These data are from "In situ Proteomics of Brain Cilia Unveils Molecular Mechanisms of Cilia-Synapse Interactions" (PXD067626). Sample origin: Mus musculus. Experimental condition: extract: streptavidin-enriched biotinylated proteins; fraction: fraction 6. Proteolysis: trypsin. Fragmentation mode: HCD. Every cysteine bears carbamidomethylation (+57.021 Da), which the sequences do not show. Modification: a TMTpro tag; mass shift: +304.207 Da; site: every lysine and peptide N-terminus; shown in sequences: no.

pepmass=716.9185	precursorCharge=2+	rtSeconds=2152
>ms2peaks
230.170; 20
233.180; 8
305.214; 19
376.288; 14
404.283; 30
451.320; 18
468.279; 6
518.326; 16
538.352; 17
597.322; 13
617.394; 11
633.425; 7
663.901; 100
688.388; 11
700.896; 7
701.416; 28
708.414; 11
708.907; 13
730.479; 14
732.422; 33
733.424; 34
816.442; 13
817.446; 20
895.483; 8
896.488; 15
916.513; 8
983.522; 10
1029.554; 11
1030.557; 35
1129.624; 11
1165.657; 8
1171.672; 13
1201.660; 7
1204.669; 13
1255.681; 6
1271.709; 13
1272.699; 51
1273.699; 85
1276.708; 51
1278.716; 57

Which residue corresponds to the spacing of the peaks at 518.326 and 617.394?
The match is valine (V): gap 99.068, residue mass 99.068.

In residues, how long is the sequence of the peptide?
Residue count: 7.

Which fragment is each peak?
cleaved tag 305.214 | a1 376.288 | b1 404.283 | y1 451.320 | b2 518.326 | y2 538.352 | b3 617.394 | y3 701.416 | b4 732.422 | y4 816.442 | b5 895.483 | y6 1029.554

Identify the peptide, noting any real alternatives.
  VNVDYSK (confident, 99%)

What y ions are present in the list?
y1, y2, y3, y4 and y6.

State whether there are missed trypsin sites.
No site was missed.

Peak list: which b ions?
b1, b2, b3, b4 and b5.